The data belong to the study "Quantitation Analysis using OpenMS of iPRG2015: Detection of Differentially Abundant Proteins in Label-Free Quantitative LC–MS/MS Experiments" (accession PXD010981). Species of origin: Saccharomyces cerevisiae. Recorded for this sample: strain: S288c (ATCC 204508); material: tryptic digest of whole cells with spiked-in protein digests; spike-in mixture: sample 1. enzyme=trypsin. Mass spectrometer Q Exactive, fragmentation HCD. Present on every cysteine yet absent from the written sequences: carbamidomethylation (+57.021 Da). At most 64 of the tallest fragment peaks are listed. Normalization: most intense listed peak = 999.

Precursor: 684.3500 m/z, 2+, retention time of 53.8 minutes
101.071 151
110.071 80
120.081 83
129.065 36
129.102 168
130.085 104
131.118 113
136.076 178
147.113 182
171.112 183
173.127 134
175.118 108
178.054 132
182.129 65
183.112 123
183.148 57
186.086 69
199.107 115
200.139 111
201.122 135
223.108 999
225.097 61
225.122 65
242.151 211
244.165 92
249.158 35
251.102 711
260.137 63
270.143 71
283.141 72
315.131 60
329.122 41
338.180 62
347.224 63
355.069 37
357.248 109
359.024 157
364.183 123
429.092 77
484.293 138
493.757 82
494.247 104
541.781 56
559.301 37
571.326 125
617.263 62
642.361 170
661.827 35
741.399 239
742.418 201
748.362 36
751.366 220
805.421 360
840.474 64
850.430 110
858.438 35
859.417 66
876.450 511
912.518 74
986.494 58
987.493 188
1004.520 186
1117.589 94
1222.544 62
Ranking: {"SYLQAYASHSLK": "99%"}
Mods: none
Chemical formula: C62H94N16O19
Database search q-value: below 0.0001
From protein: ATP-dependent RNA helicase HAS1 (HAS1, Q03532)
Protein's organism: Saccharomyces cerevisiae
Precursor neutral mass: 1366.685 Da
Annotated peaks:
mz,ion
101.071,imm(Q)
110.071,imm(H)
129.102,y1-H2O
130.085,y1-NH3
136.076,imm(Y)
147.113,y1
173.127,internal-SL-CO
183.112,internal-SL-H2O
201.122,internal-SL
223.108,a2
225.097,internal-SH
242.151,internal-LQ
251.102,b2
338.180,internal-HSL
347.224,y3
364.183,b3
484.293,y4
493.757,y9-H2O++
494.247,y9-NH3++
559.301,y10++
571.326,y5
642.361,y6
805.421,y7
858.438,y8-H2O
859.417,y8-NH3
876.450,y8
986.494,y9-H2O
987.493,y9-NH3
1004.520,y9
1117.589,y10